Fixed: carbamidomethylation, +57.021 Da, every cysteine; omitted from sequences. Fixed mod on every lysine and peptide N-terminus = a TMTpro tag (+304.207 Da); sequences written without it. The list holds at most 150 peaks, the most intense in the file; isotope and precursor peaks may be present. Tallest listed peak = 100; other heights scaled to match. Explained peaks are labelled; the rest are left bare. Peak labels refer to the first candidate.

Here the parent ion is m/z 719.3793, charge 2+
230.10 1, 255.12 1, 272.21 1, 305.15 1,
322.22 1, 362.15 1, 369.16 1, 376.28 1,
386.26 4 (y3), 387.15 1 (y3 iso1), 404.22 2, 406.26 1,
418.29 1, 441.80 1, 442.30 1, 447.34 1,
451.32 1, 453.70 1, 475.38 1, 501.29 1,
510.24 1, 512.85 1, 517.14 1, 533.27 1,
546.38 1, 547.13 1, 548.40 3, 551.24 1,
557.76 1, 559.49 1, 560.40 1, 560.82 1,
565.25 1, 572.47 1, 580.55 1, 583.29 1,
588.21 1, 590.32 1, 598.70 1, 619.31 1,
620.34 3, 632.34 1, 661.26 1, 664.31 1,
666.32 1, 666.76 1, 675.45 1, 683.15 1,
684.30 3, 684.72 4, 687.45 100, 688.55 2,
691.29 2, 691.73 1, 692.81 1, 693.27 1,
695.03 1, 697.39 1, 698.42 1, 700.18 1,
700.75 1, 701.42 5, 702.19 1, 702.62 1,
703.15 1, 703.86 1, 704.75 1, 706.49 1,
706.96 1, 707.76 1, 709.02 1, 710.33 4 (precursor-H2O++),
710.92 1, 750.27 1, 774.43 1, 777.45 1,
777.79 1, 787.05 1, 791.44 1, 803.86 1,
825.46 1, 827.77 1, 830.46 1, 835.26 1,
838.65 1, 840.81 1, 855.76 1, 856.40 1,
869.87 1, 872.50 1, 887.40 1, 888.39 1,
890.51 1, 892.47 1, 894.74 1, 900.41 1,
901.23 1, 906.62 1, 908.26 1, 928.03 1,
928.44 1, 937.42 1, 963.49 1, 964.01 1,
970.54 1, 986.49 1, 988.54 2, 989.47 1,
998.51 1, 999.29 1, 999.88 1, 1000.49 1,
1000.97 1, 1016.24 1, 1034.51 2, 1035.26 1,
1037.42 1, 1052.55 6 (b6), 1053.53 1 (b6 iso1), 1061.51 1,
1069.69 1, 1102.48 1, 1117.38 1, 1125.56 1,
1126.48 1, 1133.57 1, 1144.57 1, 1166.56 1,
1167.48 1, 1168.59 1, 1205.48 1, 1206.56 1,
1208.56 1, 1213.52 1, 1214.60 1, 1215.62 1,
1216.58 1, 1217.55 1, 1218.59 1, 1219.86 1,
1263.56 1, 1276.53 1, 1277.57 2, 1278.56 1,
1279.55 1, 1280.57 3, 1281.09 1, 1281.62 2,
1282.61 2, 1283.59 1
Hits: {"VM[Oxidation]IICDNPR": "strong"}
PTMs: oxidation on M2
Elemental formula: C54[13C]7H105N15[15N]2O18S2
Monoisotopic mass: 1436.7440 Da
Precursor error: +0.0 ppm
Explained intensity: 7%
Bonds covered: 1 of 8
Species: Streptomyces formicae
Observed mass: 1436.744 Da
Residues whose order the peaks leave open: V1-D6, N7-R9

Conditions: Derived from Streptomyces formicae. The sample: material: whole-cell biomass; medium: SFM agar; time: 5 days growth. The enzyme used for digestion was trypsin. Fragmentation by CID; spectra measured on Orbitrap Eclipse. The fragment scans are low resolution (about ±0.5 m/z).